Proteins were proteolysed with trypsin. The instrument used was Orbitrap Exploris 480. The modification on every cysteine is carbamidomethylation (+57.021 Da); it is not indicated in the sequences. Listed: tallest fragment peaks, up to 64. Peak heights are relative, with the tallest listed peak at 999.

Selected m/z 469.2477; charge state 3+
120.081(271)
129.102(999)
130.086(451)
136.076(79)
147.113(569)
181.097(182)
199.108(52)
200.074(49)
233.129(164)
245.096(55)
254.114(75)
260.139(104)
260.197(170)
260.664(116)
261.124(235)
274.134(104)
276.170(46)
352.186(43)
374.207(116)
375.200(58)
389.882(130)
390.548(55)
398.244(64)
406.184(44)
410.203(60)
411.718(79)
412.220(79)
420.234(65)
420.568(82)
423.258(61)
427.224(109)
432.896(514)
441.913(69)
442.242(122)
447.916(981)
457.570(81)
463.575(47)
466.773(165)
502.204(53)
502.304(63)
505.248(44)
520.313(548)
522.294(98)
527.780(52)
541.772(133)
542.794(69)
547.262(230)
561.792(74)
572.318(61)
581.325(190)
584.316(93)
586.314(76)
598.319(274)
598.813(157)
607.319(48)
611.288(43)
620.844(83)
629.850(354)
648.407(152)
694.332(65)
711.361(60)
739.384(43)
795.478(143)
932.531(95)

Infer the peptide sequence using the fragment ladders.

Neutral precursor mass: 1404.721 Da, from m/z 469.2477 at charge 3+.

With water plus a proton (19.018) as the starting point, the y ladder from the C-terminus reads:
y1 147.113: +128.095 = K
y2 260.197: +113.084 = L/I
y3 423.258: +163.061 = Y
y4 520.313: +97.055 = P
y5 648.407: +128.094 = K
y6 795.478: +147.071 = F
y7 932.531: +137.053 = H
Gap between the last y ion and the whole peptide (MH+): 473.20 = an unresolved gap

Together the steps give [gap 473.20]HFKPYLK, with each open stretch written as its mass. Leu and Ile weigh the same, so both are written L.

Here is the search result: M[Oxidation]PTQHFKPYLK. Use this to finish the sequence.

M[Oxidation]PTQ accounts for the 473.20 gap (calc. 473.194).
Peptide mass: 1404.722 Da (calculated).

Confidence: very high
Matched peaks:
imm. F: 120.081
y1-H2O+: 129.102
y1-NH3+: 130.086
imm. Y: 136.076
y1+: 147.113
b2-CH4SO+: 181.097
b2+: 245.096
y2+: 260.197
y4++: 260.664
internal-PYL: 374.207
y6++: 398.244
b4-CH4SO+: 410.203
y10+++: 420.234
y10+++ 13C: 420.568
y3+: 423.258
precursor-CH4SO+++: 447.916
precursor-NH3+++: 463.575
y7++: 466.773
y4-H2O+: 502.304
y4+: 520.313
y8-NH3++: 522.294
b5-CH4SO+: 547.262
y9-H2O++: 572.318
y9++: 581.325
y10-H2O++: 620.844
y10++: 629.850
y5+: 648.407
b6-CH4SO+: 694.332
internal-PTQHFK: 739.384
y6+: 795.478
y7+: 932.531